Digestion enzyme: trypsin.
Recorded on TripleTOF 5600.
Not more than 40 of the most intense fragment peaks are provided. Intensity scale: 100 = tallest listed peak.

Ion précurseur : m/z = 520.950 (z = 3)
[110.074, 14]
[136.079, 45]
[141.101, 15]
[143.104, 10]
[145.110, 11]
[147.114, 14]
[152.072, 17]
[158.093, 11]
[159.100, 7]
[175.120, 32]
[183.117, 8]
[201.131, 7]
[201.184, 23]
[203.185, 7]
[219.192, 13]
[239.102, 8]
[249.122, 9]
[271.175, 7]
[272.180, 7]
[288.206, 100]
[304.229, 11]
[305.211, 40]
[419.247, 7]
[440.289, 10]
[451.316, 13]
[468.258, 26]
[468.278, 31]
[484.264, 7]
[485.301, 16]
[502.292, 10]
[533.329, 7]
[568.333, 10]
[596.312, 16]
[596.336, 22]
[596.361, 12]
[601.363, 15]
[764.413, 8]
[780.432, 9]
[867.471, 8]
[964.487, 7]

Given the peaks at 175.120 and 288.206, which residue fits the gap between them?
gap=113.086; residue=leucine or isoleucine (L/I); residue mass=113.084

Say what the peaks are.
- 175.120: y(1)
- 288.206: y(2)
- 502.292: y(4)
- 468.278: b(1)
- 596.336: b(2)
- 158.093: y(1)-NH3
- 271.175: y(2)-NH3
- 440.289: a(1)
- 568.333: a(2)
- 136.079: immonium Y

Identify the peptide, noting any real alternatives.
1. [+304.2054]-YQVSYNVDLR (0.90)